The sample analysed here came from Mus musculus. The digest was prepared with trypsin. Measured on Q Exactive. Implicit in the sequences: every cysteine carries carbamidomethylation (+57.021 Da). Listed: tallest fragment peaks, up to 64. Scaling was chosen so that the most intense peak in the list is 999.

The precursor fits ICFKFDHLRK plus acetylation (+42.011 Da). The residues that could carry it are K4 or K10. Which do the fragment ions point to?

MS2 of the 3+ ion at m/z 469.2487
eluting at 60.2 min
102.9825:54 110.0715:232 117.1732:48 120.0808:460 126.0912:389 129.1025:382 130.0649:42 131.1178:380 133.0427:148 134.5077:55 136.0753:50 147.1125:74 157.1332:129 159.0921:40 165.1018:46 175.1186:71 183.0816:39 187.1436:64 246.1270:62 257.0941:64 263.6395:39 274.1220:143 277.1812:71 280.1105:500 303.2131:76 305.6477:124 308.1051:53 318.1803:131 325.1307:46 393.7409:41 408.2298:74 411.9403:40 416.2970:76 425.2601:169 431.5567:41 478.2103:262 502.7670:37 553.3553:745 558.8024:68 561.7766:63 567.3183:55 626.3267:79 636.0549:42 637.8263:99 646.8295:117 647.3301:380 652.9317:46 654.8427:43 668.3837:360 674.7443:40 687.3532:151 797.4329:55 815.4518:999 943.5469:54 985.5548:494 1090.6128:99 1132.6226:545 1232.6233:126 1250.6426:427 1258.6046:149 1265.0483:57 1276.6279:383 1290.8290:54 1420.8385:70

What is seen for y4 at 553.3553, y5 at 668.3837 and y6 at 815.4518 fits K4 and does not fit K10. The modified site is K4, giving ICFK(ac)FDHLRK.

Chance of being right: 0.99
Ion assignments:
110.0715,imm H
120.0808,imm F
126.0912,imm K(ac)-NH3
129.1025,y1-H2O
133.0427,imm C(cam)
147.1125,y1
246.1270,a2
274.1220,b2
277.1812,y4^2
280.1105,int. CF-CO
303.2131,y2
308.1051,int. CF
318.1803,int. FK(ac)
408.2298,y6^2
416.2970,y3
431.5567,y9^3
478.2103,int. CFK(ac)
553.3553,y4
637.8263,y9-H2O^2
646.8295,y9^2
668.3837,y5
797.4329,y6-H2O
815.4518,y6
985.5548,y7
1132.6226,y8